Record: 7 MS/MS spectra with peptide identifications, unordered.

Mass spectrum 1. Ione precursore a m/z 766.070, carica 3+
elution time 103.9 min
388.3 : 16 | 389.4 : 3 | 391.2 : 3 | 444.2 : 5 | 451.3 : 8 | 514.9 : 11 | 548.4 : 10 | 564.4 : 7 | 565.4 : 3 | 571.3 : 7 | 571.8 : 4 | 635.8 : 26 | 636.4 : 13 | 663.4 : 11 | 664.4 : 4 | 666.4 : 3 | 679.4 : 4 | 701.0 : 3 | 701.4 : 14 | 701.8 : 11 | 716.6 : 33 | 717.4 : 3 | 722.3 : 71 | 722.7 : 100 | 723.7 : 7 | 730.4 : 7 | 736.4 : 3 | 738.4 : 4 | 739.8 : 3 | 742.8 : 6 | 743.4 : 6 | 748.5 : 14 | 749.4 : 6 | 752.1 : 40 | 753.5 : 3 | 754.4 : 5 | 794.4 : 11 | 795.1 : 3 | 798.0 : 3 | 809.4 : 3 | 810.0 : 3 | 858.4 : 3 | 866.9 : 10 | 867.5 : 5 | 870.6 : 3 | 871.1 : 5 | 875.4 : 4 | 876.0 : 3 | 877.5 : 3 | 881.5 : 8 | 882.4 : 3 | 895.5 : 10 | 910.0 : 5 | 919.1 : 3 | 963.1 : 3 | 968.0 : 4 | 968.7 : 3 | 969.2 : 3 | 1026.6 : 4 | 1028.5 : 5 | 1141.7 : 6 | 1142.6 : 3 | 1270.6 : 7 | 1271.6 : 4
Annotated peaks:
514.9	b6++
564.4	y2
565.4	y2 13C
571.3	b7++
635.8	b8++
679.4	y3
701.4	b9++
752.1	b10++
794.4	y4
809.4	b11++
866.9	b12++
877.5	y5-H2O
881.5	b5
882.4	b5 13C
895.5	y5
1026.6	y6
1028.5	b6
1141.7	b7
1142.6	b7 13C
1270.6	b8
1271.6	b8 13C
Best match: [+304.2071]-DVYAQFLEMTDDK[+304.2071]L, 90%
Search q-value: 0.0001 | Species: Homo sapiens

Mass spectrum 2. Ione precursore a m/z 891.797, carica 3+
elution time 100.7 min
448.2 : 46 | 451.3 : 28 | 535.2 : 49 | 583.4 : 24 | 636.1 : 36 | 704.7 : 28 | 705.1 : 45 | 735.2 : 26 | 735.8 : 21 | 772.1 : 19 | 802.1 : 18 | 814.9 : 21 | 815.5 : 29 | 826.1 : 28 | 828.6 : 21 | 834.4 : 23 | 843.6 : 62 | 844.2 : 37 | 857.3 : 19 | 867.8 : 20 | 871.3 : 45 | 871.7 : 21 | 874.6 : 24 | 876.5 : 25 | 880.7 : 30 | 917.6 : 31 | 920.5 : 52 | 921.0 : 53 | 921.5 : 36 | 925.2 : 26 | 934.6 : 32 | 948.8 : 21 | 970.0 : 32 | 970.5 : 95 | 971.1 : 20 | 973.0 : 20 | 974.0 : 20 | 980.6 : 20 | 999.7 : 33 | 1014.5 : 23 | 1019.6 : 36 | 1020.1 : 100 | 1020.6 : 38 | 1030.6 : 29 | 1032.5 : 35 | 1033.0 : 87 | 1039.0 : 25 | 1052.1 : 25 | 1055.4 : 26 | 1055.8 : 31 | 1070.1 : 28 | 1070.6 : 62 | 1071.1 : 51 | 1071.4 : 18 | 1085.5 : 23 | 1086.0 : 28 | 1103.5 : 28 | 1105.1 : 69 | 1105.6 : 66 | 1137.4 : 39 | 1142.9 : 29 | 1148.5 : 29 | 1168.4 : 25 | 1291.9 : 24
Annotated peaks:
448.2	y4
535.2	y5
636.1	y6
705.1	y14++
735.2	y7
834.4	y8
871.3	b13++
921.0	b14++
970.0	b15++
1019.6	b16++
1070.1	b17++
1103.5	y11
1168.4	b7
Best match: [+304.2071]-TAYEWVNPAAYGLVVVTSSEGR, 90%
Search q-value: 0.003 | Species: Homo sapiens

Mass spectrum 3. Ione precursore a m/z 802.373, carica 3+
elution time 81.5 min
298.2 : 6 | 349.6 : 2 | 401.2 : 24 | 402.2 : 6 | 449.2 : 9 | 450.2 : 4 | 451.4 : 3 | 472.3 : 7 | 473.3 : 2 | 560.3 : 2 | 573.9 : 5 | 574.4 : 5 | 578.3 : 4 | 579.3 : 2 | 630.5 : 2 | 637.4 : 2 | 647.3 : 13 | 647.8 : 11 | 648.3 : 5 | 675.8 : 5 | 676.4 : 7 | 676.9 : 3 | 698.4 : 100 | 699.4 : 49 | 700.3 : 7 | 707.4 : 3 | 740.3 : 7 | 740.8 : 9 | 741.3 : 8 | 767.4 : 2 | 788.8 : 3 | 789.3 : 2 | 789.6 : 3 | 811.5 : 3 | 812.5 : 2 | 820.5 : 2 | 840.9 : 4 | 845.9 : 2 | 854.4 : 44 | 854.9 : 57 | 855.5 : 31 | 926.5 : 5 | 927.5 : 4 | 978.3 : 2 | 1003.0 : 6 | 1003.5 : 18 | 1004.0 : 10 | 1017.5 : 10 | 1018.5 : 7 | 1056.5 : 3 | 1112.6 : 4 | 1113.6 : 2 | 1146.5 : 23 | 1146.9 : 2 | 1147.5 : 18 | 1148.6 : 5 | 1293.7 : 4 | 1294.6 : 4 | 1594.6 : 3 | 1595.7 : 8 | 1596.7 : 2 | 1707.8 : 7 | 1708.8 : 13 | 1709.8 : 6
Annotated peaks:
401.2	y3
402.2	y3 13C
472.3	y4
473.3	y4 13C
578.3	a3
630.5	y11++
647.3	b8++
675.8	b9++
698.4	y6
699.4	y6 13C
707.4	b4
740.3	b10++
767.4	y13-H2O++
788.8	b11-H2O++
811.5	y7
812.5	y7 13C
840.9	y14-H2O++
854.4	b5 or b12++
926.5	y8
1003.0	b15++
1017.5	b6
1018.5	b6 13C
1112.6	y10
1113.6	y10 13C
1146.5	b7
1293.7	b8
1594.6	b11
1707.8	b12
Best match: [+304.2071]-EDGTFYEFGEDIPEAPER, 99%
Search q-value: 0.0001 | Species: Homo sapiens

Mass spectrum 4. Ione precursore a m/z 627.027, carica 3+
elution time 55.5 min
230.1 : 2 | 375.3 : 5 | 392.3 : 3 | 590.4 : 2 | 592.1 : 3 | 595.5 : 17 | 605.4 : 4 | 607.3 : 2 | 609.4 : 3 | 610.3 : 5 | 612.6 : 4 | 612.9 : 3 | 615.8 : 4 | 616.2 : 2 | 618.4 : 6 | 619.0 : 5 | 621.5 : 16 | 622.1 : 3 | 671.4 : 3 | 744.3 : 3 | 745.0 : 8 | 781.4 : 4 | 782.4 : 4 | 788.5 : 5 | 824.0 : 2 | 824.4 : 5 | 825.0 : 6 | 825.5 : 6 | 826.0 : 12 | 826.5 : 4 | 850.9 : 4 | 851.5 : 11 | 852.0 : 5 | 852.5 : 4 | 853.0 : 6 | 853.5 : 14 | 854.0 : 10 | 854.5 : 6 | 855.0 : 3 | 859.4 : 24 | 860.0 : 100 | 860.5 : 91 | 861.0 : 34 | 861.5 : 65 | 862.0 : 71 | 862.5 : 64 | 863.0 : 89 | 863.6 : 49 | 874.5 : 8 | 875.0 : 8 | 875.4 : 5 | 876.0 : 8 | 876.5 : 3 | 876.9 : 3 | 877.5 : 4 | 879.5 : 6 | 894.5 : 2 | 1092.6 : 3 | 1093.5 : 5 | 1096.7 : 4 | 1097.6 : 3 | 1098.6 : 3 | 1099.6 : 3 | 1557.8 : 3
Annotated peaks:
392.3	b1
590.4	y2-NH3
610.3	b3
621.5	p-H2O+++
781.4	b5
853.0	b10++
894.5	b6
1092.6	b8-NH3
1098.6	y6
Best match: [+304.2071]-SFAGNLNTYK[+304.2071]R, 90%
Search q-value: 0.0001 | Species: Homo sapiens

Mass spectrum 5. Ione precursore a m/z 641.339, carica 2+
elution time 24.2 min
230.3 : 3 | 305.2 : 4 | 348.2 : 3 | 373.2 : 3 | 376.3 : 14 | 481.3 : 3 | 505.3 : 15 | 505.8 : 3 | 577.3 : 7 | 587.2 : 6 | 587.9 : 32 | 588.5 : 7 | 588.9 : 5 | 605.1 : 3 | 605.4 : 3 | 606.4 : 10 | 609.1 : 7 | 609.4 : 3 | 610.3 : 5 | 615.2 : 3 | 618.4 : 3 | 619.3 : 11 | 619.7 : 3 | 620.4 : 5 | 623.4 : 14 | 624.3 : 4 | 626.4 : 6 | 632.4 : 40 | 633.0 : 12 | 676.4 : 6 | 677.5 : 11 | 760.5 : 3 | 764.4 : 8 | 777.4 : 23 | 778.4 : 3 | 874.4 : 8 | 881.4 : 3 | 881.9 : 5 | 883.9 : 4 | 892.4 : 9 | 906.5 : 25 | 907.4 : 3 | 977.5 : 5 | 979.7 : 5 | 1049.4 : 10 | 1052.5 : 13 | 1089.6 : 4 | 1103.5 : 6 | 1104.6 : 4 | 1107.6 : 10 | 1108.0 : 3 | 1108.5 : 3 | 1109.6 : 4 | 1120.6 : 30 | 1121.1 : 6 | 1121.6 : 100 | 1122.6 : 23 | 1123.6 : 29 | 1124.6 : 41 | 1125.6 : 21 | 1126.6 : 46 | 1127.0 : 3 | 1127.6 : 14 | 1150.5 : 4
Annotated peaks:
348.2	a1
373.2	y3-NH3
376.3	b1
505.3	b2
587.2	y5-H2O
605.4	y5
606.4	b3
632.4	p-H2O++
676.4	y6
677.5	b4
760.5	y7-NH3
764.4	b5
777.4	y7
778.4	y7 13C
874.4	b6-H2O
892.4	b6
906.5	y8
907.4	y8 13C
1089.6	b8-H2O
1107.6	b8
Best match: [+304.2071]-AETASQSQR, 99%
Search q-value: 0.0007 | Species: Homo sapiens

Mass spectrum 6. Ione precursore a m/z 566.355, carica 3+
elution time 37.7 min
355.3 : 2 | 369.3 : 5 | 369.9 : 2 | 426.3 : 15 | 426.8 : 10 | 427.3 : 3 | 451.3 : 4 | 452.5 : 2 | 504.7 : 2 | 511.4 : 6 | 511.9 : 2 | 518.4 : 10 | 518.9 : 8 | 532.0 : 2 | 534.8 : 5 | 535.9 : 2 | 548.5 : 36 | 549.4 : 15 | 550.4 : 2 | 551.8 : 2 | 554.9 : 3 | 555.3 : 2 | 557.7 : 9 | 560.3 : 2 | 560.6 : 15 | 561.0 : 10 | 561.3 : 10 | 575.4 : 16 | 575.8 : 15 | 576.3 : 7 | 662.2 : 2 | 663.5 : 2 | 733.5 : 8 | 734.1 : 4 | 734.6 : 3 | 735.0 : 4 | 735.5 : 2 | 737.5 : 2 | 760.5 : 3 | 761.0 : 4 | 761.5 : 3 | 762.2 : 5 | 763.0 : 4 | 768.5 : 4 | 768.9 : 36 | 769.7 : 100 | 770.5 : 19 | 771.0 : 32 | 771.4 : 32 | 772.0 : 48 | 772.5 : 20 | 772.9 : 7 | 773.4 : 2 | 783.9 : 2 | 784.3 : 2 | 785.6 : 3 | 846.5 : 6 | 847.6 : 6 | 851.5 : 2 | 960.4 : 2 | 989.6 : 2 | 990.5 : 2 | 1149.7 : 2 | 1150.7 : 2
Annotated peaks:
369.3	b1++
426.3	b2++
451.3	y1
518.4	b4++
548.5	y2
549.4	y2 13C
560.6	p-H2O+++
575.4	b5++
846.5	y5
851.5	b2
1149.7	b5
Best match: [+304.2071]-K[+304.2071]NPSNPK[+304.2071], 90%
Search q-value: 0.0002 | Species: Homo sapiens

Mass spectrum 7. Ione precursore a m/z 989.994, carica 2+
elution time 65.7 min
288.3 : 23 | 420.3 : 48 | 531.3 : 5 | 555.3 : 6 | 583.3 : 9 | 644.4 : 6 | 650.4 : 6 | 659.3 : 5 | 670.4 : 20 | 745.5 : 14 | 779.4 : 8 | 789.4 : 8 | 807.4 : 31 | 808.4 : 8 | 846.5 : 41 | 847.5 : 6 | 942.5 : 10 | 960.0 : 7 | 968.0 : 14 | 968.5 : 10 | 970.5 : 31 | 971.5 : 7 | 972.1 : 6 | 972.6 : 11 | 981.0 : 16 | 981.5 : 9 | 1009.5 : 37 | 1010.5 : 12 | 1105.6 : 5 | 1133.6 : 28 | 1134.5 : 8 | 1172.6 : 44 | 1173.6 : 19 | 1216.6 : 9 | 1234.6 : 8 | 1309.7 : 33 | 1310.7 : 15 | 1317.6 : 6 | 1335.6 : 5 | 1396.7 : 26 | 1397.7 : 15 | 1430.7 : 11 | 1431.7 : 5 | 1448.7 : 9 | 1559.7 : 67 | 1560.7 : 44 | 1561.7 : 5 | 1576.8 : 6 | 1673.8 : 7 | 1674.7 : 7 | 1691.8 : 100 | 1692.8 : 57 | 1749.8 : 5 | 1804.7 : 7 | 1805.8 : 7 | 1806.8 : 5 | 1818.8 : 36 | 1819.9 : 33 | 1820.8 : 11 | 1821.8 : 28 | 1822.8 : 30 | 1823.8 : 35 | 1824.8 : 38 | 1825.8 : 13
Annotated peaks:
288.3	y2
420.3	b1
531.3	y4
555.3	a2
583.3	b2
644.4	y5
670.4	b3
745.5	y6
779.4	a4
789.4	b4-H2O
807.4	b4
808.4	b4 13C
846.5	y7
847.5	y7 13C
942.5	a5
970.5	b5
971.5	b5 13C
981.0	p-H2O++
1009.5	y8
1010.5	y8 13C
1105.6	a6
1133.6	b6
1134.5	b6 13C
1172.6	y9
1173.6	y9 13C
1216.6	b7-H2O
1234.6	b7
1309.7	y10
1310.7	y10 13C
1317.6	b8-H2O
1335.6	b8
1396.7	y11
1397.7	y11 13C
1430.7	b9-H2O
1431.7	b9-H2O 13C
1448.7	b9
1559.7	y12
1560.7	y12 13C
1576.8	b10
1673.8	b11-H2O
1691.8	b11
1692.8	b11 13C
1804.7	b12
1805.8	b12 13C
Best match: [+304.2071]-DYSHYYTTIQDLR, 99%
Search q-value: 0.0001 | Species: Homo sapiens

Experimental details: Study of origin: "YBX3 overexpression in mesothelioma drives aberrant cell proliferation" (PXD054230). Derived from Homo sapiens. OOPS (AGPC phase partition) interfaces and inputs solubilised in RapiGest, reduced, alkylated, trypsin digested, TMTpro labelled, high-pH reverse-phase fractionated; nano-LC C18 on Orbitrap Eclipse, DDA with TMT MS2/MS3. The sample: material: cultured cells; mixed conditions: mesothelioma patient-derived cell lines 7T, 8T, 13T and healthy primary control cells. The digestion used trypsin. Fragmentation used: CID. Fragment masses are of low resolution, good to about 0.5 m/z.